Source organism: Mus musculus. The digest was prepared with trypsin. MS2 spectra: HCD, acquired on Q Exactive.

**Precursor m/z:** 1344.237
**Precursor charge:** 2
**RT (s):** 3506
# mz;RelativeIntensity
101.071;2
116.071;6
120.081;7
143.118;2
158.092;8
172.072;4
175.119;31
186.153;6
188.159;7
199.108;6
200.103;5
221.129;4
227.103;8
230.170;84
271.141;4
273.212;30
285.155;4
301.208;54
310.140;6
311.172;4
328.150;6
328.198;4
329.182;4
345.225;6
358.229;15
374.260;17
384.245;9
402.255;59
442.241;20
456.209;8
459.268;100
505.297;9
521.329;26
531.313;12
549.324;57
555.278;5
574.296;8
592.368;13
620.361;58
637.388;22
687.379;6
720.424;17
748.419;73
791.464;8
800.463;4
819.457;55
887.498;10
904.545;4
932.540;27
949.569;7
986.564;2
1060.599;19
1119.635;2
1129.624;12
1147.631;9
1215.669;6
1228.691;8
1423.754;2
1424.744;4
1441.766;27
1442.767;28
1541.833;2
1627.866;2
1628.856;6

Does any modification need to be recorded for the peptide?
Yes, the peptide has a TMT 6/10/11-plex tag on the N-terminus.

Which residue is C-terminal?
Arginine, i.e. R.

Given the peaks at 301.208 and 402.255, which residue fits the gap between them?
Difference 101.047, in line with threonine (T) (residue mass 101.048).

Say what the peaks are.
175.119	y1+
345.225	y3+
459.268	y4+
574.296	y5+
687.379	y6+
800.463	y7+
887.498	y8+
986.564	y9+
1215.669	y11+
1441.766	y13+
1627.866	y15+
301.208	b1+
402.255	b2+
549.324	b3+
620.361	b4+
748.419	b5+
819.457	b6+
932.540	b7+
1060.599	b8+
1147.631	b9+
158.092	y1-NH3+
328.198	y3-NH3+
442.241	y4-NH3+
1423.754	y13-H2O+
1424.744	y13-NH3+
384.245	b2-H2O+
531.313	b3-H2O+
1129.624	b9-H2O+
1228.691	b10-H2O+
273.212	a1+
374.260	a2+
521.329	a3+
592.368	a4+
720.424	a5+
791.464	a6+
904.545	a7+
1119.635	a9+
172.072	int. NG
199.108	int. PE-CO
200.103	int. AQ
227.103	int. PE
271.141	int. AQA
285.155	int. NGL
310.140	int. PET-H2O
311.172	int. LQS-H2O
328.150	int. PET
329.182	int. LQS
456.209	int. PETQ
555.278	int. PETQV
101.071	Imm-Q
120.081	Imm-F
230.170	whole tag
1442.767	y13+ isotope

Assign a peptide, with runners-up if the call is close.
#1 (tmt)-ATFAQALQSVPETQVSILDNGLR 0.99

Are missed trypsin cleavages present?
No missed cleavages.

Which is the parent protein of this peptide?
Cytochrome b-c1 complex subunit 1, mitochondrial (Uqcrc1, Q9CZ13), residues 36 to 58.